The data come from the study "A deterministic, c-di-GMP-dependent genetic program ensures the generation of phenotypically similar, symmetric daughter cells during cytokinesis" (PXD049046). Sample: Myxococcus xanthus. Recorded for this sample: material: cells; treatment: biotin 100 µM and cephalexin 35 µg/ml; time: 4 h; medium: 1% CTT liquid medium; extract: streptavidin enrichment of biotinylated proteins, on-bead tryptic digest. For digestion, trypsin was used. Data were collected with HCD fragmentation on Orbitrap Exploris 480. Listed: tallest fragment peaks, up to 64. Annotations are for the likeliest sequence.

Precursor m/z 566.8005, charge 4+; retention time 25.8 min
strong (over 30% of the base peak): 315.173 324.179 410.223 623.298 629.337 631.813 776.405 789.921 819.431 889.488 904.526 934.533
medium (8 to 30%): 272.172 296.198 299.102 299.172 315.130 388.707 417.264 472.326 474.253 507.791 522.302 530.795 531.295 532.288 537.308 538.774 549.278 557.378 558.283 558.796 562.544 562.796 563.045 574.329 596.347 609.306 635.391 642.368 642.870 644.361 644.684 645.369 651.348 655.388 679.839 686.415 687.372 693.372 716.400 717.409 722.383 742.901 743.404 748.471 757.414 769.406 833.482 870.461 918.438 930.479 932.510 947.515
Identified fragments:
ion	m/z
y5^2	315.173
y6^2	388.707
y4	532.288
precursor-NH3^4	562.544
precursor-NH3^4 isotope	562.796
precursor-NH3^4 2nd isotope	563.045
b10-NH3^2	623.298
y5	629.337
b10^2	631.813
b11-NH3^2	679.839
y17^3	693.372
y6	776.405
y13^2	789.921
y7	889.488
Rank 1: WEEIKPQVDHIIFPDNKR
Confidence: strong
Molecular formula: C104H158N28O29
Theoretical neutral mass: 2263.1750 Da
Bonds covered: 7 of 17
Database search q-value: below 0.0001
Organism: Myxococcus xanthus
Further peaks fit a co-eluting peptide: VQAFEGIVIR, charge 2, m/z 566.33; its peaks: b3 299.172, y5 557.378, y6 686.415, y8 904.526